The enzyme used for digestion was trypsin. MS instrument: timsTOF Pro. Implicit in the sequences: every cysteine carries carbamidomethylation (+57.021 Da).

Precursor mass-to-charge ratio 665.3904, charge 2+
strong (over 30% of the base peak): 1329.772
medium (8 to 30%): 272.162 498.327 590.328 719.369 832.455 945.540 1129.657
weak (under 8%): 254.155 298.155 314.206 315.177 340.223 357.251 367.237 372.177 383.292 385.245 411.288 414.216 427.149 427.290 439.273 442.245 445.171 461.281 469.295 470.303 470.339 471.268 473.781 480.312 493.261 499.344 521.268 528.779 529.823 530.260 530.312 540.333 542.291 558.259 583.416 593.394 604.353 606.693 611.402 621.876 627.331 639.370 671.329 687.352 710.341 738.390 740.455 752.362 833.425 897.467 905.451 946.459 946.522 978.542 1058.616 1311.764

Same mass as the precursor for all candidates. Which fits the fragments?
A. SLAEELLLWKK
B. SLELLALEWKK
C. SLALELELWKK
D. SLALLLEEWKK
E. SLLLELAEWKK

D; SLALLLEEWKK. Matched ions (b and y): 6 for A, 5 for B, 8 for C, 12 for D and 7 for E.

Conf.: 99%
Assignments: y3 +WKK (461.281), y4 +E (590.328), y5 +E (719.369), y6 +L (832.455), y7 +L (945.540), y8 +L (1058.616), y9 +A (1129.657), y10(2+) +L (621.876), b3 +SLA (272.162), b4 +L (385.245), b5 +L (498.327), b7 +LE (740.455), b4-H2O (367.237), b5-H2O (480.312), b6-H2O (593.394), a4 (357.251), prec (1329.772), internal LEE (372.177), internal EEW (445.171), internal LEEW (558.259)